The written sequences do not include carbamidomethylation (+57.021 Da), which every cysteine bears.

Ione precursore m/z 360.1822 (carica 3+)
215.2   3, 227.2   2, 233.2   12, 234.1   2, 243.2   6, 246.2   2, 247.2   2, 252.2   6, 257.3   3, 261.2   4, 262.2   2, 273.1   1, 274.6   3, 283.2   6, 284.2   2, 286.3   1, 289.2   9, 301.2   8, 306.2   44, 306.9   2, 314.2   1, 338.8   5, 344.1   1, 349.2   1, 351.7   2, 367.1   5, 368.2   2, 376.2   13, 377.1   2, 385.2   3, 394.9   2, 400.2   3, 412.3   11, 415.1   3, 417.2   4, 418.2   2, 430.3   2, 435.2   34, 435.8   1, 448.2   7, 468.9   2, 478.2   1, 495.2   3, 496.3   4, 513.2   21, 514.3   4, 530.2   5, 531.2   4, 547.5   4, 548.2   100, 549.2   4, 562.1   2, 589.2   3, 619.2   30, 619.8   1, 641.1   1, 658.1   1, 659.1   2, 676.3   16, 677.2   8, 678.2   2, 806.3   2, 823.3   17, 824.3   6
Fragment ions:
376.2 → y3 +NDK
513.2 → y4 +H
257.3 → y4 2+
676.3 → y5 +Y
338.8 → y5 2+
823.3 → y6 +F
412.3 → y6 2+
468.9 → y7 2+ +I
548.2 → b5-H2O
377.1 → y3 M+1
514.3 → y4 M+1
549.2 → b5-H2O M+1
677.2 → y5 M+1
824.3 → y6 M+1
Putative IDs:
- AAIFYHNDK, 99%
Mods: none; Chemical formula: C50H71N13O14; Theoretical neutral mass: 1077.5243 Da; Precursor error: +0.4 ppm; Explained intensity: 46%; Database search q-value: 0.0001; Source protein: Peptide methionine sulfoxide reductase MsrA (msrA, P54154); Location: 99-107; Protein's organism: Bacillus subtilis; Order not shown by the fragments: N7-K9

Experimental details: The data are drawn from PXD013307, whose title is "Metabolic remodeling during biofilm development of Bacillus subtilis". The sample was taken from Bacillus subtilis subsp. subtilis NCIB 3610 = ATCC 6051 = DSM 10. Experimental condition: strain: NCIB 3610; material: pellicle biofilm cells; time: 28 h. For digestion, trypsin was used. Fragmentation | HCD. Fragment tolerance: 0.5 m/z.